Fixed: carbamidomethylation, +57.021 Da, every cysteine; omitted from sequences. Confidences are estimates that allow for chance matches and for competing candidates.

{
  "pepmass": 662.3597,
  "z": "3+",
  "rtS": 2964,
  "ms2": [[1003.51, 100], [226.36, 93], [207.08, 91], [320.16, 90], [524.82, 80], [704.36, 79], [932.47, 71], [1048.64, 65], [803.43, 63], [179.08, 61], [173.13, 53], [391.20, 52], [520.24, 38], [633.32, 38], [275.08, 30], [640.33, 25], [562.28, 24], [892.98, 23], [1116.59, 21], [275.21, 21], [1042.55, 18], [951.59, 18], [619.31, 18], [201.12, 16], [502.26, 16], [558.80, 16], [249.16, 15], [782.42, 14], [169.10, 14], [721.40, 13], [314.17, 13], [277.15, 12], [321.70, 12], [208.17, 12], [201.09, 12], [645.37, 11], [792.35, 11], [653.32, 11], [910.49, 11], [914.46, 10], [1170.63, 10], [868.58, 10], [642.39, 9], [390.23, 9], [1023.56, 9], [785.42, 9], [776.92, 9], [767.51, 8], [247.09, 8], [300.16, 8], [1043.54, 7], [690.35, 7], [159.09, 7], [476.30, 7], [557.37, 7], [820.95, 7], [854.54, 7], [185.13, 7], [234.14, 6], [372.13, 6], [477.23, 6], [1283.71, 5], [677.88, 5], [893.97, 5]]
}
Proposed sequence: SLGSAQSALFLQHGLATQR (90%)
PTMs: none
Theoretical neutral mass: 1984.0490 Da
Mass error: +4.2 ppm
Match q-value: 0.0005
Source protein: Dedicator of cytokinesis protein 6 (DOCK6, Q96HP0)
Species: Homo sapiens
Precursor neutral mass: 1984.057 Da
Interpreted peaks:
mz,ion
173.13,a2+
201.12,b2+
645.37,y6+
677.88,y12++
690.35,b14-H2O++
721.40,y13++
776.92,y14-NH3++
782.42,y7+
785.42,y14++
820.95,y15++
892.98,y17++
910.49,y8+
1023.56,y9+
1170.63,y10+
1283.71,y11+

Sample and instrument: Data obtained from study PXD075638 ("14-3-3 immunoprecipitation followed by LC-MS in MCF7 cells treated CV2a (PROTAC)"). Organism of origin: Homo sapiens. Recorded for this sample: strain: MCF7; material: cells; extract: pan-14-3-3 immunoprecipitation. Enzyme used for proteolysis: trypsin. Tandem mass spectra were obtained on Orbitrap Exploris 480 by means of HCD fragmentation.